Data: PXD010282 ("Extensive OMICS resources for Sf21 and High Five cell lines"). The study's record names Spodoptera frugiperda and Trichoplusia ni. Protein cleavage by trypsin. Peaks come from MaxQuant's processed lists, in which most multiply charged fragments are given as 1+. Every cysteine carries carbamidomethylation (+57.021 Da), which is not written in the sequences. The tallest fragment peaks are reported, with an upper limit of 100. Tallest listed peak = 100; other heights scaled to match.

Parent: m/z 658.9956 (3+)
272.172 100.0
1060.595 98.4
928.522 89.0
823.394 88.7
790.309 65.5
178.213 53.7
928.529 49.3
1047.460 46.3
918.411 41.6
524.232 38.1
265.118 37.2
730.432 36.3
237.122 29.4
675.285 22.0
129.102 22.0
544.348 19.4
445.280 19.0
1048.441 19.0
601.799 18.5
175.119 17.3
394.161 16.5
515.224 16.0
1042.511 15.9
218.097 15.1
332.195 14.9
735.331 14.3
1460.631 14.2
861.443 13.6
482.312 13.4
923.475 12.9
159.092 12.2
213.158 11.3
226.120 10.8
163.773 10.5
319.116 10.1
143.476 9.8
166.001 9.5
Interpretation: MGNRTDDKEPTWVLQGK
Confidence: high, 99%
Elemental formula: C84H135N25O28S; Theoretical neutral mass: 1973.9629 Da; Matched intensity: 39%; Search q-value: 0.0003; Source protein: RNA polymerase II transcriptional coactivator-like (LOC113502871, A0A7E5WI86); Measured neutral mass: 1973.965 Da; Residues whose order the peaks leave open: M1-D6, P10-T11, Q15-K17
Ion assignments:
y8 928.522
b7 790.309
b9 1047.460
b8 918.411
b9^2+ 524.232
y6 730.432
b6 675.285
y1-H2O 129.102
y5 544.348
y4 445.280
b9-H2O^2+ 515.224
y3 332.195
immonium W 159.092